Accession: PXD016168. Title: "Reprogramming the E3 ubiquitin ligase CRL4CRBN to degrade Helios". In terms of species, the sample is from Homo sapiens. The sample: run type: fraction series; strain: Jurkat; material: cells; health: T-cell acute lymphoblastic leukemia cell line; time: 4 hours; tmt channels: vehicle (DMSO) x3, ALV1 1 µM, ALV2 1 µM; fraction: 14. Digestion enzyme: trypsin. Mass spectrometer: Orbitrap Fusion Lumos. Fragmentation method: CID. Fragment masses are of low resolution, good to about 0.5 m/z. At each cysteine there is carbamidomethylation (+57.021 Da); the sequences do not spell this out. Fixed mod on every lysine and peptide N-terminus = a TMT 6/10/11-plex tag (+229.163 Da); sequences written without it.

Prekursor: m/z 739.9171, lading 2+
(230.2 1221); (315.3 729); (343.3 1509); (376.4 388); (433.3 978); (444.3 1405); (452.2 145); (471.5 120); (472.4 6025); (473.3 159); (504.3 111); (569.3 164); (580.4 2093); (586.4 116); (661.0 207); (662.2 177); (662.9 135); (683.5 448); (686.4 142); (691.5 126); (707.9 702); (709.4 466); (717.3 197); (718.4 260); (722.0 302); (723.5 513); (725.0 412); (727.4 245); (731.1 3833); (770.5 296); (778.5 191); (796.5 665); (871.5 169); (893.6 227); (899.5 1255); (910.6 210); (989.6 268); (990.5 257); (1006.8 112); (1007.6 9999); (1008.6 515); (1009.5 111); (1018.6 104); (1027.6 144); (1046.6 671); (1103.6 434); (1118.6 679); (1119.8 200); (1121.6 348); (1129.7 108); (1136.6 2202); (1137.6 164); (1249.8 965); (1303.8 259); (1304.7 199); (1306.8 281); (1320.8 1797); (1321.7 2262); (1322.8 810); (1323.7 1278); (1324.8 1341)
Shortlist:
* LEPNSEFGK	0.99
Calculated mass: 1477.8182 Da
Error: +1.0 ppm
Bond coverage: 8 of 8
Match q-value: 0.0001
Neutral mass: 1477.820 Da
Residues whose order the peaks leave open: none
Peak annotations:
y1 +K	376.4
y2 +G	433.3
y3 +F	580.4
y4 +E	709.4
y5 +S	796.5
y6 +N	910.6
y7 +P	1007.6
y8 +E	1136.6
b1 +L	343.3
b2 +E	472.4
b4 +PN	683.5
b5 +S	770.5
b6 +E	899.5
b7 +F	1046.6
b8 +G	1103.6
y4-H2O	691.5
y5-H2O	778.5
y6-NH3	893.6
y7-H2O	989.6
y8-H2O	1118.6
a1	315.3
a2	444.3
p-H2O 2+	731.1
b2 M+1	473.3
y7 M+1	1008.6
y8-H2O M+1	1119.8
y8 M+1	1137.6